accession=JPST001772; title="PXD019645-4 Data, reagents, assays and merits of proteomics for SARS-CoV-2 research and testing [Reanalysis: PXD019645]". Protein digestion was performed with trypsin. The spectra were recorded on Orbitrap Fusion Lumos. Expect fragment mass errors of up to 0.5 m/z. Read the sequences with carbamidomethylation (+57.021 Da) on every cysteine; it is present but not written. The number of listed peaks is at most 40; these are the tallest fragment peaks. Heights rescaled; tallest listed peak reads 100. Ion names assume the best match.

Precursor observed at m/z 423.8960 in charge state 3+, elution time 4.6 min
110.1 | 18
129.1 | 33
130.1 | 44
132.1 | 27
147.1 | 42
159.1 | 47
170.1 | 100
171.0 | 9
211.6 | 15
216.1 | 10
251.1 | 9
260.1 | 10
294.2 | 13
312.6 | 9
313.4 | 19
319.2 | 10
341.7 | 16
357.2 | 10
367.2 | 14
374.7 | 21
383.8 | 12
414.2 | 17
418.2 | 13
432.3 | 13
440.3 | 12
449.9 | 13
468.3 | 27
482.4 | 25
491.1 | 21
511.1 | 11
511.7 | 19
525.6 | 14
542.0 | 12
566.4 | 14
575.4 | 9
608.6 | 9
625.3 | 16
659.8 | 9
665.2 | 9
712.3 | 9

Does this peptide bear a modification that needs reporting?
No reportable modification.

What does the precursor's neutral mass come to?
In daltons, 1268.666, from (m/z − 1.00728) × 3.

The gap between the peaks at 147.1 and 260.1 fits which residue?
The step is 113.0; leucine or isoleucine (L/I) has residue mass 113.1 and matches it.

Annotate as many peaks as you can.
130.1 → y1-NH3
147.1 → y1
129.1 → a1 or y1-H2O
110.1 → immonium H
341.7 → b5++
211.6 → b3++
294.2 → b2
418.2 → parent-H2O+++
260.1 → y2

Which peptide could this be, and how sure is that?
RHQMELNTLK
P(correct): 99%

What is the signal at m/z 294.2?
Peak m/z 294.2 -> b2: the first 2 residues (RH), charge 1+.

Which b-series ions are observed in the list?
b2, b3 and b5.